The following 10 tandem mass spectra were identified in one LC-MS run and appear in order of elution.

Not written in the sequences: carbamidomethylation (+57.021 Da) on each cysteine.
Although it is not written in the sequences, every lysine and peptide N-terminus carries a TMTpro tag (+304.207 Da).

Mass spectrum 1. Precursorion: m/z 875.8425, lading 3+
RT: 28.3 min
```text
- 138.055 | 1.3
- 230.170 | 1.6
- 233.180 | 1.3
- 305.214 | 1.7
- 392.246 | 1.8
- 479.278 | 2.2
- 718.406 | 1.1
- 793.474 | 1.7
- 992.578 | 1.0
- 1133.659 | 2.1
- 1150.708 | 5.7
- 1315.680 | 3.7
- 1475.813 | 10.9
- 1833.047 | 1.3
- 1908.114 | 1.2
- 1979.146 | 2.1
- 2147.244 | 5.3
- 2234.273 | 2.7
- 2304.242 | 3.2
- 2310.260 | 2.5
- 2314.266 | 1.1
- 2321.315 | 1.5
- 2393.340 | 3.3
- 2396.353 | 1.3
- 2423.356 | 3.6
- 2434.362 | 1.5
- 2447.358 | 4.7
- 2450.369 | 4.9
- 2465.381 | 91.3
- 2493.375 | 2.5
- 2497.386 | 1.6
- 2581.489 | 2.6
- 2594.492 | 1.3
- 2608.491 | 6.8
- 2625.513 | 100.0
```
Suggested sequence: SSPAAKPGSTPSRPSSAK
Assignment confidence: 90%
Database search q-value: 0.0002
Neutral mass: 2624.506 Da
Marked peaks: 305.21: tag ion; 392.25: b1+; 479.28: b2+; 718.41: b5+; 793.47: y5+; 1133.66: y8+; 1150.71: b6+; 1475.81: y12+; 1833.05: b13+; 1908.11: y13+; 1979.15: y14+; 2147.24: y16+; 2234.27: y17+; 2625.51: p+

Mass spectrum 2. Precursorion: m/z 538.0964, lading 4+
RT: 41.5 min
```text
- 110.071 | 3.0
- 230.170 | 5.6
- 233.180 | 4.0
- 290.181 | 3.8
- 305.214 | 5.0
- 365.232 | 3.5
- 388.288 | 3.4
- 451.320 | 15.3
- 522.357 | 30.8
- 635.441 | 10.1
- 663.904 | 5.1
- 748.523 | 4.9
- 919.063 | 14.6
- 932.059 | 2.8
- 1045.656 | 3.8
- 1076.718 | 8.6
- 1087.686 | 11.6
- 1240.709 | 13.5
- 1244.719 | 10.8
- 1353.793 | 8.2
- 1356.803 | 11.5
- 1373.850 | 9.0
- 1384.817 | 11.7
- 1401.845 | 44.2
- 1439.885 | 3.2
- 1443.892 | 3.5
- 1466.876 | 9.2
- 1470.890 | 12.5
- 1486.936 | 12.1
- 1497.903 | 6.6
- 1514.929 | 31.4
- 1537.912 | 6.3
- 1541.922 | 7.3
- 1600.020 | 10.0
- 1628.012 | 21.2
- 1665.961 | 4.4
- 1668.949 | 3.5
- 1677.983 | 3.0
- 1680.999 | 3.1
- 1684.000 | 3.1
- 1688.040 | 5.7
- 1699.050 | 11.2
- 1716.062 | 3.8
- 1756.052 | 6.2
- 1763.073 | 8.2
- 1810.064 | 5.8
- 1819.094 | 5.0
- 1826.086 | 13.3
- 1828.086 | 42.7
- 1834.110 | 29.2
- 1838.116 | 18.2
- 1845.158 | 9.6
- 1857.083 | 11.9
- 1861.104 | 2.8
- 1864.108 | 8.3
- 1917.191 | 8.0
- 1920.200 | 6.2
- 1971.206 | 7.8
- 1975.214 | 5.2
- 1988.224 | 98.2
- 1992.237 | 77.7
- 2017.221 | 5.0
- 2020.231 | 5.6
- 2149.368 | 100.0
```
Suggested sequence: RPNKPAELIAK
Assignment confidence: 99%
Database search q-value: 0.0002
Neutral mass: 2148.356 Da
Marked peaks: 305.21: tag ion; 451.32: y1+; 522.36: y2+; 635.44: y3+; 748.52: y4+; 1045.66: y7+; 1087.69: b4-NH3+; 1373.85: a7+; 1384.82: b7-NH3+; 1401.85: b7+; 1486.94: a8+; 1497.90: b8-NH3+; 1514.93: b8+; 1600.02: a9+; 1628.01: b9+; 1699.05: b10+; 2149.37: p+

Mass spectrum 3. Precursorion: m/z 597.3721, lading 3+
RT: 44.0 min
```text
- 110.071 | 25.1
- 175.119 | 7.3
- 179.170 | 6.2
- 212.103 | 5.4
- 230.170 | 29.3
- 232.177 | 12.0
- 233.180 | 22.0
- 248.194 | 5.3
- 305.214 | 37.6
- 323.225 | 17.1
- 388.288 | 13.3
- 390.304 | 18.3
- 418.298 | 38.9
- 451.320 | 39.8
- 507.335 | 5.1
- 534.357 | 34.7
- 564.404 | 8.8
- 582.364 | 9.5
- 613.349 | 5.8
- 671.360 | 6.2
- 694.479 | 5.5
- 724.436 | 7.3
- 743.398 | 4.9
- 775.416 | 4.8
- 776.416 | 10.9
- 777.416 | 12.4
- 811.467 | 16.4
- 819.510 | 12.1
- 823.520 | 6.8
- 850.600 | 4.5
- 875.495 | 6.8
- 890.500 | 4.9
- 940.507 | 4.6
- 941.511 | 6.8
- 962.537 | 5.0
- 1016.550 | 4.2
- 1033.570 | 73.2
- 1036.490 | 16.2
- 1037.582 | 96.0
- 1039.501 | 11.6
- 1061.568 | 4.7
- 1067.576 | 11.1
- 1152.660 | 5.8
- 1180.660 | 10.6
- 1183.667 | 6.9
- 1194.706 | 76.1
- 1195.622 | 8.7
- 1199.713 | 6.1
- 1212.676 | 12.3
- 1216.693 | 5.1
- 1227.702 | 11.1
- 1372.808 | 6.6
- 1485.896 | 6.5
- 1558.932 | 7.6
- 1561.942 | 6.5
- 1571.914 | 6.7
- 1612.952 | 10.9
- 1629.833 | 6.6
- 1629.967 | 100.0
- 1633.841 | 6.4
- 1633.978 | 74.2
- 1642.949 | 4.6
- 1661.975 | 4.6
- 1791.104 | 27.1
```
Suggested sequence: LKESCLK
Assignment confidence: 90%
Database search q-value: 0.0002
Neutral mass: 1789.094 Da
Marked peaks: 305.21: tag ion; 390.30: a1+; 418.30: b1+; 451.32: y1+; 564.40: y2+; 724.44: y3+; 811.47: y4+; 850.60: b2+; 940.51: y5+; 1372.81: y6+

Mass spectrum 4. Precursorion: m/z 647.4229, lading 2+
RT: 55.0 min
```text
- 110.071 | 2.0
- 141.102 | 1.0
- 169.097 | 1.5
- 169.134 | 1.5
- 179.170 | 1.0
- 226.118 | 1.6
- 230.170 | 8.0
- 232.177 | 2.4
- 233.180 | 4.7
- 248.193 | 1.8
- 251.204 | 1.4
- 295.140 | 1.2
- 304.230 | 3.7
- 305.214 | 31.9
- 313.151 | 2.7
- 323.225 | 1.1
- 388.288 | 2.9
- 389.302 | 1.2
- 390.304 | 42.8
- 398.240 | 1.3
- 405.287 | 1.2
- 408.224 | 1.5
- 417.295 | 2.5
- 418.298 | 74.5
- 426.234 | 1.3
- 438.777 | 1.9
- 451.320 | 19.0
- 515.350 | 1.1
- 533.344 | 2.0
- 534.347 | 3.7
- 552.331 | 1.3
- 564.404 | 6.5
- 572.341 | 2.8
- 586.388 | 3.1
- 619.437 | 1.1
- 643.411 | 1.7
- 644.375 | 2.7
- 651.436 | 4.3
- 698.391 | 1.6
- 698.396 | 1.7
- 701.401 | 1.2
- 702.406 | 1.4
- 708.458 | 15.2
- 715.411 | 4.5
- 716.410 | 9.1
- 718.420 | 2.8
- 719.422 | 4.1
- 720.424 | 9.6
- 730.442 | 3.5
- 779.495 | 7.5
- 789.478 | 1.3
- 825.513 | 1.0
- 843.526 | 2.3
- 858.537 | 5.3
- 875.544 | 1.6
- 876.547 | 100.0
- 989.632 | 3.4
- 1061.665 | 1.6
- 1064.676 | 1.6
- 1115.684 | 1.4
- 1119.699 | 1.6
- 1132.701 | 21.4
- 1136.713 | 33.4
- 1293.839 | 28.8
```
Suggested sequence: IPAGSLK
Assignment confidence: 99%
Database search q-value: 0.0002
Neutral mass: 1292.831 Da
Marked peaks: 141.10: internal PA-CO; 169.10: internal PA; 226.12: internal PAG; 305.21: tag ion; 313.15: internal PAGS; 390.30: a1+; 418.30: b1+; 426.23: internal PAGSL; 438.78: y6++; 451.32: y1+; 515.35: b2+; 564.40: y2+; 586.39: b3+; 643.41: b4+; 651.44: y3+; 708.46: y4+; 730.44: b5+; 779.50: y5+; 825.51: b6-H2O+; 843.53: b6+; 858.54: y6-H2O+; 876.55: y6+; 1293.84: p+

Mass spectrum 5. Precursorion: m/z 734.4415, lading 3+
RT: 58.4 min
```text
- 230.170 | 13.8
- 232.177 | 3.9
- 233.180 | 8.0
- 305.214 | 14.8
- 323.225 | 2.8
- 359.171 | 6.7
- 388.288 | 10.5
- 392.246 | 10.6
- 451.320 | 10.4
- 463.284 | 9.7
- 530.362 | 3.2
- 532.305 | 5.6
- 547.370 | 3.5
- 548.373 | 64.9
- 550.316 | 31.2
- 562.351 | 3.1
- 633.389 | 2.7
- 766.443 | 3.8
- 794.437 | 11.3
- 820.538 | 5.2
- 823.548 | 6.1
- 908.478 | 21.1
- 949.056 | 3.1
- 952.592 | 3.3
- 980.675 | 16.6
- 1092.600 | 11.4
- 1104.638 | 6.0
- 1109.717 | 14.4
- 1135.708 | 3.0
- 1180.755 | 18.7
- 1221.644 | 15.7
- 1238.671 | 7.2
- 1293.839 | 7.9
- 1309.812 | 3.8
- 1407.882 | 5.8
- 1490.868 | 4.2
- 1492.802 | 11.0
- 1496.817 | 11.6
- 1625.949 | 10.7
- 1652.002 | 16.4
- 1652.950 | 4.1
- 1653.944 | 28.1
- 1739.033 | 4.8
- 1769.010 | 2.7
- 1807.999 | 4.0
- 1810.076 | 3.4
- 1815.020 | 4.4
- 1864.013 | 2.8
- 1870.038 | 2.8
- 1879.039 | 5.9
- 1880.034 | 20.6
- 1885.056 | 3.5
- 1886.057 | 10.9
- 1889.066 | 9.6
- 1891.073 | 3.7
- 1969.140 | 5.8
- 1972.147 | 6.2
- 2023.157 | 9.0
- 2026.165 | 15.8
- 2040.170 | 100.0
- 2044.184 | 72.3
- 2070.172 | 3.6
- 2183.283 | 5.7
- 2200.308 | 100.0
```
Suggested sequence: SASPFNLAEKPK
Assignment confidence: 99%
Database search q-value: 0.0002
Neutral mass: 2200.303 Da
Marked peaks: 305.21: tag ion; 359.17: internal PFN; 392.25: b1+; 451.32: y1+; 463.28: b2+; 530.36: y2-H2O+; 532.31: b3-H2O+; 548.37: y2+; 550.32: b3+; 633.39: internal AEK; 766.44: a5+; 794.44: b5+; 908.48: b6+; 980.68: y3+; 1092.60: b8+; 1109.72: y4+; 1180.76: y5+; 1221.64: b9+; 1293.84: y6+; 1407.88: y7+; 1625.95: a10+; 1652.00: y9+; 1653.94: b10+; 1739.03: y10+; 1810.08: y11+

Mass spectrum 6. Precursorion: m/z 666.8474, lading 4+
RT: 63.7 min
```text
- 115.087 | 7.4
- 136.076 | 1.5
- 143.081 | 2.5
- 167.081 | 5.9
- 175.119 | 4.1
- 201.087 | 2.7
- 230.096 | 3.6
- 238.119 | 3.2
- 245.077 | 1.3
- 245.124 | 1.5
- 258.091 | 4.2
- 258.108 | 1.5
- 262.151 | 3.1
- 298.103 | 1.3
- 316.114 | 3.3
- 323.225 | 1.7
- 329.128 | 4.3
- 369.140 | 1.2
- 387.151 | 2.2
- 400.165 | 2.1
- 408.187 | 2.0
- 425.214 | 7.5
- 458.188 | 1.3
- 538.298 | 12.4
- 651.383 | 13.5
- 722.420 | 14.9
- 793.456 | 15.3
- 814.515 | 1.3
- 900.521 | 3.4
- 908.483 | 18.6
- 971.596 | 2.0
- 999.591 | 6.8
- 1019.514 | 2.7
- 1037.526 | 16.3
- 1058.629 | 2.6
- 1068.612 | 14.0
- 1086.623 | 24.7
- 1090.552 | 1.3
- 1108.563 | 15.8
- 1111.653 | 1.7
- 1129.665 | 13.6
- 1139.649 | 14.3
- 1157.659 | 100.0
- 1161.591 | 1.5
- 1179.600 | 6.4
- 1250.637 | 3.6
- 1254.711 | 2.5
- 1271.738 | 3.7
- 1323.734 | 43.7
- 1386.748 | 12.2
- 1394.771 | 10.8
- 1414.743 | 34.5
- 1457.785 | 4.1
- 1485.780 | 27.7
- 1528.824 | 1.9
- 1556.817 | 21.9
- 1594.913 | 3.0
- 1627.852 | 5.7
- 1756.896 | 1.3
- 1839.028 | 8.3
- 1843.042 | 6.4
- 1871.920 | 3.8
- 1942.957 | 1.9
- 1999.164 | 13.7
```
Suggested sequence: ERPAAAVSAPCAAAEDAAILYSR
Assignment confidence: 99%
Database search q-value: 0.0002
Neutral mass: 2663.360 Da
Marked peaks: 115.09: internal AA-CO; 136.08: Y immonium; 143.08: internal AA; 175.12: y1+; 201.09: internal AE; 230.10: internal PC-CO; 245.08: internal ED; 245.12: y2-NH3+; 258.09: internal PC; 258.11: internal DAA; 262.15: y2+; 298.10: internal AED-H2O; 316.11: internal AED; 329.13: internal APC; 387.15: internal AAED; 400.17: internal APCA; 408.19: y3-NH3+; 425.21: y3+; 538.30: y4+; 651.38: y5+; 722.42: y6+; 793.46: y7+; 900.52: b6+; 908.48: y8+; 971.60: a7+; 999.59: b7+; 1019.51: y9-H2O+; 1037.53: y9+; 1058.63: a8+; 1068.61: b8-H2O+; 1086.62: b8+; 1090.55: y10-H2O+; 1108.56: y10+; 1129.67: a9+; 1139.65: b9-H2O+; 1157.66: b9+; 1161.59: y11-H2O+; 1179.60: y11+; 1250.64: y12+; 1254.71: b10+; 1386.75: a11+; 1414.74: b11+; 1457.79: a12+; 1485.78: b12+; 1528.82: a13+; 1556.82: b13+; 1627.85: b14+; 1756.90: b15+; 1871.92: b16+; 1942.96: b17+

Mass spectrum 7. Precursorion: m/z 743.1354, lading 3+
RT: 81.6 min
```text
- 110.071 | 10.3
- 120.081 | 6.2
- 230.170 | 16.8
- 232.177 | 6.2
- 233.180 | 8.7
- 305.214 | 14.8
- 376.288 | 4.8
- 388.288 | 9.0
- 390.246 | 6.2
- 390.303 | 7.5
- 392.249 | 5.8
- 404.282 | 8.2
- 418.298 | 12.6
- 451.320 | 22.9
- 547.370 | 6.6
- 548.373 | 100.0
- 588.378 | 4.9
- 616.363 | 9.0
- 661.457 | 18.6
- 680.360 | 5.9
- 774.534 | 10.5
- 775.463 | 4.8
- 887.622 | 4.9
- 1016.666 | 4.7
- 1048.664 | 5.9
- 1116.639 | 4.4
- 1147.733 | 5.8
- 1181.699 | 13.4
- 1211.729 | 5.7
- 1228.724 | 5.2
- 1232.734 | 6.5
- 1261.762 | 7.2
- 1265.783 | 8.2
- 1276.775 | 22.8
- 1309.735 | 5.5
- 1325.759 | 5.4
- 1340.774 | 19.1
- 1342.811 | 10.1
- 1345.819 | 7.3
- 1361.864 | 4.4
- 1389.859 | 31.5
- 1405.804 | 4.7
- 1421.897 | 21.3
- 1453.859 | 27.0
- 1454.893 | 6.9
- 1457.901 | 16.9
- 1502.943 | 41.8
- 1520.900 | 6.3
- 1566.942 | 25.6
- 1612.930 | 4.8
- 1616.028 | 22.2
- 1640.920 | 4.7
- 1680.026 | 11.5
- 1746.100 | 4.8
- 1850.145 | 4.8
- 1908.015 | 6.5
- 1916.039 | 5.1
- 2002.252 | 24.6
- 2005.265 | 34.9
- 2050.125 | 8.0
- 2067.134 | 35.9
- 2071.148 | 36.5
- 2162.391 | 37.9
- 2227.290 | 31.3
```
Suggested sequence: LM(ox)DKVELLLPK
Assignment confidence: 99%
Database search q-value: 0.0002
Neutral mass: 2226.384 Da
Marked peaks: 305.21: tag ion; 390.30: a1+; 418.30: b1+; 451.32: y1+; 548.37: y2+; 616.36: b3-CH4SO+; 661.46: y3+; 680.36: b3+; 774.53: y4+; 775.46: b8-NH3++; 887.62: y5+; 1016.67: y6+; 1048.66: b4-CH4SO+; 1147.73: b5-CH4SO+; 1211.73: b5+; 1276.78: b6-CH4SO+; 1340.77: b6+; 1389.86: b7-CH4SO+; 1453.86: b7+; 1502.94: b8-CH4SO+; 1566.94: b8+; 1616.03: b9-CH4SO+; 1680.03: b9+; 1746.10: y10-CH4SO+

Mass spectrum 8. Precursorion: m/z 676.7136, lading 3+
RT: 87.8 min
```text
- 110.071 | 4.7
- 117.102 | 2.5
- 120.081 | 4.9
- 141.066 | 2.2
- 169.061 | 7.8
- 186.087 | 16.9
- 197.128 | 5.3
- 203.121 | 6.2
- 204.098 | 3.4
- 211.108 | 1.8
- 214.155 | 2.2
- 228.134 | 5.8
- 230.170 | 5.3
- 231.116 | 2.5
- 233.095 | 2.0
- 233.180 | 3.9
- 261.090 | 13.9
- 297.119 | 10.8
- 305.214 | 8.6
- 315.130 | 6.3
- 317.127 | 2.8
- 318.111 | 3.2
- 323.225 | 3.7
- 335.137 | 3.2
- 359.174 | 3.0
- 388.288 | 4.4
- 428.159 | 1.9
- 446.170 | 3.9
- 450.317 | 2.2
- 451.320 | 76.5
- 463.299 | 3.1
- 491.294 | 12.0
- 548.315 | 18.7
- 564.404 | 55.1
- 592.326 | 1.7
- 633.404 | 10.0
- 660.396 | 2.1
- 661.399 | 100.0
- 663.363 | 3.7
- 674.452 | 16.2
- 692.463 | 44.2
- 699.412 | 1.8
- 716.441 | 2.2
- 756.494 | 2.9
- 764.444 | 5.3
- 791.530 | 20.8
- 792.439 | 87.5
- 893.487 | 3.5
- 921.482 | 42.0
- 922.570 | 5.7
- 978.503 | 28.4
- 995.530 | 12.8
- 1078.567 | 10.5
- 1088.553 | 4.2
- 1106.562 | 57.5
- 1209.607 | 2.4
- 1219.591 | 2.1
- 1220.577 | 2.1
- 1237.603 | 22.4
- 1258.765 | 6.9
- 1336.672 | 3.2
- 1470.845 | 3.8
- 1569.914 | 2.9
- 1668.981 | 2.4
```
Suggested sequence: WGLMEGQMVQLK
Assignment confidence: 99%
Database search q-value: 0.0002
Neutral mass: 2027.119 Da
Marked peaks: 186.09: internal GQ; 203.12: internal MV-CO; 228.13: internal VQ; 231.12: internal MV; 233.10: internal ME-CO; 261.09: internal ME; 297.12: internal EGQ-H2O; 305.21: tag ion; 315.13: internal EGQ; 317.13: internal GQM; 318.11: internal MEG; 359.17: internal QMV; 446.17: internal MEGQ; 451.32: y1+; 463.30: a1+; 491.29: b1+; 548.32: b2+; 564.40: y2+; 633.40: a3+; 661.40: b3+; 674.45: y3-H2O+; 692.46: y3+; 764.44: a4+; 791.53: y4+; 792.44: b4+; 893.49: a5+; 921.48: b5+; 922.57: y5+; 978.50: b6+; 1078.57: a7+; 1088.55: b7-H2O+; 1106.56: b7+; 1209.61: a8+; 1219.59: b8-H2O+; 1220.58: b8-NH3+; 1237.60: b8+; 1336.67: b9+

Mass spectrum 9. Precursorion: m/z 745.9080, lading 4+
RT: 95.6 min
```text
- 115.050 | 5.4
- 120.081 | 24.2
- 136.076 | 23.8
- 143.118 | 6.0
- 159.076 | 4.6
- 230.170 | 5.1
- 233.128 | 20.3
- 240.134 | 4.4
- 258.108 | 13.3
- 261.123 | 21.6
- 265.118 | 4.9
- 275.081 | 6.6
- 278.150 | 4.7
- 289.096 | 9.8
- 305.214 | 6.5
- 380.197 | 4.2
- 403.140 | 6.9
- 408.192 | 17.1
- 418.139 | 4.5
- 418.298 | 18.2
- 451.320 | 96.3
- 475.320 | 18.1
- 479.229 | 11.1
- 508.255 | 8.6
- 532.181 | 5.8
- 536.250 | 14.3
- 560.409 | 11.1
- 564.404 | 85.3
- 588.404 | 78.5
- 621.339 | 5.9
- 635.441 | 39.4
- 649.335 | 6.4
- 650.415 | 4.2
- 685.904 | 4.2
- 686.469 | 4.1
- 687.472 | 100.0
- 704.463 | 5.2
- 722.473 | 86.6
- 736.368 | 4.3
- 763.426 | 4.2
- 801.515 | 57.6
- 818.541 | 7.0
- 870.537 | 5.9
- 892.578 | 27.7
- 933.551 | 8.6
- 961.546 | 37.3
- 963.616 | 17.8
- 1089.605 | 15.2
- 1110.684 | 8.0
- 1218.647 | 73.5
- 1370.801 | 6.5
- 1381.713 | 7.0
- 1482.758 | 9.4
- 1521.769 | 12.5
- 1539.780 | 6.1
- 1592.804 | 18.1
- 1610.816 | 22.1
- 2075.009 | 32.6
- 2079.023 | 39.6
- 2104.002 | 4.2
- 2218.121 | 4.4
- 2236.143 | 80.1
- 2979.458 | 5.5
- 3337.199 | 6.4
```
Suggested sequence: IGIVGGCQEYTGAPYFAGISALK
Assignment confidence: 99%
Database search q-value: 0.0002
Neutral mass: 2979.603 Da
Marked peaks: 115.05: internal GG; 120.08: F immonium; 136.08: Y immonium; 159.08: internal TG; 233.13: internal PY-CO; 258.11: internal QE; 261.12: internal PY; 265.12: internal YT; 275.08: internal GGC; 289.10: internal CQ; 305.21: tag ion; 403.14: internal GGCQ; 408.19: internal PYF; 418.14: internal CQE; 418.30: b1+; 451.32: y1+; 475.32: b2+; 479.23: internal APYF; 536.25: internal PYFAG; 560.41: a3+; 564.40: y2+; 588.40: b3+; 635.44: y3+; 649.34: internal PYFAGI; 685.90: y10++; 687.47: b4+; 704.46: y4-H2O+; 722.47: y4+; 801.52: b6+; 892.58: y6+; 933.55: a7+; 961.55: b7+; 963.62: y7+; 1089.61: b8+; 1110.68: y8+; 1218.65: b9+; 1370.80: y10+; 1381.71: b10+; 1482.76: b11+; 1521.77: b12-H2O+; 1539.78: b12+; 1592.80: b13-H2O+; 1610.82: b13+

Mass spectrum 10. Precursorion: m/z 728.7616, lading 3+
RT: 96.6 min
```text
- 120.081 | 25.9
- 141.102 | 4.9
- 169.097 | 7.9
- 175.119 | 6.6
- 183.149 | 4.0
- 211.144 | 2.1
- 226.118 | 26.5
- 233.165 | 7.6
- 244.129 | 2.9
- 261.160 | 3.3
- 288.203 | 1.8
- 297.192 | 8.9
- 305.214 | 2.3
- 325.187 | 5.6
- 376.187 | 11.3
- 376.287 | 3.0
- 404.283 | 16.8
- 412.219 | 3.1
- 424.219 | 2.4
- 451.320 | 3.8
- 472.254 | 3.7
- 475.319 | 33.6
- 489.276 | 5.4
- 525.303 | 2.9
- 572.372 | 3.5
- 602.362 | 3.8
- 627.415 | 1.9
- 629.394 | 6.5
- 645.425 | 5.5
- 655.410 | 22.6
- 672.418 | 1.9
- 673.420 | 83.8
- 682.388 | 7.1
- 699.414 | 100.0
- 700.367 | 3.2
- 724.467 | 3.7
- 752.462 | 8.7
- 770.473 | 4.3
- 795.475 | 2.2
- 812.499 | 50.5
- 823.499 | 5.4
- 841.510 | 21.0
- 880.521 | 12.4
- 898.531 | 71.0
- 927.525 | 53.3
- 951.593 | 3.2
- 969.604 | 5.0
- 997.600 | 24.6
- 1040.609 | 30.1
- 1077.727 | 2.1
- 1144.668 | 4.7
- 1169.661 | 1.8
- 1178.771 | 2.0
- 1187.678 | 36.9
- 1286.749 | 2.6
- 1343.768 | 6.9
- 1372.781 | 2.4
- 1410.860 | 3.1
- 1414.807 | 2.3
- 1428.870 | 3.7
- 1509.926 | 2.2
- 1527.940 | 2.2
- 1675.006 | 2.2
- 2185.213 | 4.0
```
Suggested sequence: VAPTPAGVFIDIPISNIR
Assignment confidence: 99%
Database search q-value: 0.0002
Neutral mass: 2183.263 Da
Marked peaks: 120.08: F immonium; 141.10: internal AP-CO; 169.10: internal AP; 175.12: y1+; 183.15: internal IP-CO; 211.14: internal IP; 226.12: internal PAG; 233.17: internal FI-CO; 261.16: internal FI; 288.20: y2+; 305.21: tag ion; 325.19: internal PAGV; 376.19: internal FID; 376.29: a1+; 404.28: b1+; 412.22: internal PISN; 424.22: internal PTPAG; 472.25: y4-NH3+; 475.32: b2+; 489.28: y4+; 525.30: internal PISNI; 572.37: b3+; 602.36: y5+; 645.43: a4+; 655.41: b4-H2O+; 673.42: b4+; 682.39: y6-NH3+; 699.41: y6+; 752.46: b5-H2O+; 770.47: b5+; 795.48: y7-NH3+; 812.50: y7+; 823.50: b6-H2O+; 841.51: b6+; 880.52: b7-H2O+; 898.53: b7+; 927.53: y8+; 969.60: a8+; 997.60: b8+; 1040.61: y9+; 1144.67: b9+; 1169.66: y10-H2O+; 1187.68: y10+; 1286.75: y11+; 1343.77: y12+; 1372.78: b11+; 1414.81: y13+

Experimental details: The biological material was derived from Rattus norvegicus. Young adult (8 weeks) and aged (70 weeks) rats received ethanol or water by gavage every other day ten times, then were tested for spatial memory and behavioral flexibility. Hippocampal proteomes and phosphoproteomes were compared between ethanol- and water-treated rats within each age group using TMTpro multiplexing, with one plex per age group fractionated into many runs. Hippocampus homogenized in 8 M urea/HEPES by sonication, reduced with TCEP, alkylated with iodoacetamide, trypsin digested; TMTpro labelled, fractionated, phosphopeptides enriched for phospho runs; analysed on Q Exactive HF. Experimental condition: material: hippocampus; time: aged (70 weeks old at start); tmt mix: ethanol gavage and water gavage rats; fraction: 16. Protein cleavage by trypsin. Note that the instrument was Q Exactive HF.